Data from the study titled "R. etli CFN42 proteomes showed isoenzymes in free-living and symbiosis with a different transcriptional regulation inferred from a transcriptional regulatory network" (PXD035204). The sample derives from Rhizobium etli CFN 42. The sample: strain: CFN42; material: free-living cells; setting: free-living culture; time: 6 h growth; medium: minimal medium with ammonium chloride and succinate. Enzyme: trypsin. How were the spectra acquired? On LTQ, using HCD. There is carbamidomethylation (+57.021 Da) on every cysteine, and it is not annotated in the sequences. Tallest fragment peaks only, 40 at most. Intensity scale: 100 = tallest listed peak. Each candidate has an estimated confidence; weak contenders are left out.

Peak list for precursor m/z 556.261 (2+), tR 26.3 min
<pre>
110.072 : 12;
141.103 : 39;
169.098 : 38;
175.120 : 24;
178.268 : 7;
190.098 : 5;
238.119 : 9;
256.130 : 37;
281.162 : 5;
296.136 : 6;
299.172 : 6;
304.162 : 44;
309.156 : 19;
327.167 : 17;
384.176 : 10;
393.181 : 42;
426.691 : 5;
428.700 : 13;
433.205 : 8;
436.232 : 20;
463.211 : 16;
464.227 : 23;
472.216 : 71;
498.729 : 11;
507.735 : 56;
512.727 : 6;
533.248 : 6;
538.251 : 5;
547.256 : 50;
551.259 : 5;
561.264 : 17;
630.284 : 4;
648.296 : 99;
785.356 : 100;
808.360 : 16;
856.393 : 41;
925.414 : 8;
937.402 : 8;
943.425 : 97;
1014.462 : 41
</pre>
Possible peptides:
#1 PASAHSQEER, confident, 99%
Modified residues: none | Theoretical neutral mass: 1110.5054 Da | Explained intensity: 97% | Backbone bonds with an ion: 9 of 9 | From protein: Cell division protein FtsZ (ftsZ, Q2K6C8) | Protein positions: 452-461 | Measured neutral mass: 1110.507 Da | Peptide ends: one end was not made by the enzyme | Residues the ladder does not order: none
Fragment ions: 175.120 y(1), 304.162 y(2), 433.205 y(3), 561.264 y(4), 648.296 y(5), 785.356 y(6), 393.181 y(6)++, 856.393 y(7), 428.700 y(7)++, 943.425 y(8), 472.216 y(8)++, 1014.462 y(9), 507.735 y(9)++, 169.098 b(2), 256.130 b(3), 327.167 b(4), 464.227 b(5), 551.259 b(6), 808.360 b(8), 937.402 b(9), 630.284 y(5)-H2O, 384.176 y(6)-H2O++, 925.414 y(8)-H2O, 463.211 y(8)-H2O++, 498.729 y(9)-H2O++, 238.119 b(3)-H2O, 309.156 b(4)-H2O, 533.248 b(6)-H2O, 141.103 a(2), 299.172 a(4), 436.232 a(5), 547.256 prec-H2O++, 296.136 internal-SAH, 110.072 immonium H